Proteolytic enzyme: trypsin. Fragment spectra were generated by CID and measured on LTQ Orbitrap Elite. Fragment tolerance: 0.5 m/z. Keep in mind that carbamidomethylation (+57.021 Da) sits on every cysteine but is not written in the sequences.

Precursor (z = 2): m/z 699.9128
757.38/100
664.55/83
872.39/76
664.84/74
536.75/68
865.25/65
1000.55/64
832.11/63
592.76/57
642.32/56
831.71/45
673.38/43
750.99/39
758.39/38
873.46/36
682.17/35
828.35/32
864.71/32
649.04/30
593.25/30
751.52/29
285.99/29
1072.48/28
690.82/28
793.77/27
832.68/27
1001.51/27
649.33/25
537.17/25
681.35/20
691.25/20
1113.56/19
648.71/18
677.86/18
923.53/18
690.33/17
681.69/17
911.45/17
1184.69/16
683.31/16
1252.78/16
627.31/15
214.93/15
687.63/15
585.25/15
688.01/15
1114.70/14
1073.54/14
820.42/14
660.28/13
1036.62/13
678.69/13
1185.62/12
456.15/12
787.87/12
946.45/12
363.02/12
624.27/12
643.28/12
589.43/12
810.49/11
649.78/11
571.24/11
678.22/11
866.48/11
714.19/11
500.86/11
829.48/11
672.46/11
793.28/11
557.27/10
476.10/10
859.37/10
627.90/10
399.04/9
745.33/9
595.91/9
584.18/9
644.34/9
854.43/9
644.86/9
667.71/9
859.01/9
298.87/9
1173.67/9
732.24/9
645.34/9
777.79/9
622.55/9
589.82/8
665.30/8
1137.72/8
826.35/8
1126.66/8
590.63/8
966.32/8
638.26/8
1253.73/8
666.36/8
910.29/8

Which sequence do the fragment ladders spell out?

At charge 2+, a precursor m/z of 699.9128 gives a neutral mass of 1397.811 Da.

y series, reading in from the C-terminus, initial value water plus a proton (19.018):
y(n) 363.02: +344.00 = residues left unassigned
y(n) 476.10: +113.08 = L/I
y(n) 589.43: +113.33 = L/I
y(n) 660.28: +70.85 = A
y(n) 757.38: +97.10 = P
y(n) 872.39: +115.01 = D
y(n) 1000.55: +128.16 = K/Q
y(n) 1113.56: +113.01 = L/I
y(n) 1184.69: +71.13 = A
Difference between MH+ and the last y ion: 214.13 = a gap, perhaps D + V, or L/I + T

b ladder as read from the N-terminus, with a proton (1.007) as the base:
b(n) 285.99: +284.98 = a gap, perhaps E + R, or V + W
b(n) 642.32: +356.33 = residues left unassigned
b(n) 810.49: +168.17 = a gap, perhaps A + P
b(n) 923.53: +113.04 = L/I
b(n) 1036.62: +113.09 = L/I
b(n) 1137.72: +101.10 = T
Gap from the last b ion to MH+ - H2O: 243.09 = a gap, perhaps D + K/Q, or E + N, or G + W, or R + S

Together the steps give (214.13 Da)AL(K/Q)DPALLT(243.09 Da), with each open stretch written as its mass. I and L are not distinguished.

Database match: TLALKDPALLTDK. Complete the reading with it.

Gap 214.13 -> TL (214.132)
Gap 243.09 -> DK (243.122)
Whole peptide: calculated 1397.813 Da, measured 1397.811.

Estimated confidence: almost certain, 99%
Assigned peaks: 285.99 [b3]; 363.02 [y3]; 476.10 [y4]; 500.86 [y9 2+]; 557.27 [y10 2+]; 589.43 [y5]; 592.76 [y11 2+]; 624.27 [b6-H2O]; 642.32 [b6]; 649.33 [y12 2+]; 660.28 [y6]; 690.82 [parent-H2O 2+]; 757.38 [y7]; 758.39 [y7 M+1]; 810.49 [b8]; 854.43 [y8-H2O]; 872.39 [y8]; 873.46 [y8 M+1]; 923.53 [b9]; 1000.55 [y9]; 1001.51 [y9 M+1]; 1036.62 [b10]; 1113.56 [y10]; 1114.70 [y10 M+1]; 1137.72 [b11]; 1184.69 [y11]; 1185.62 [y11 M+1]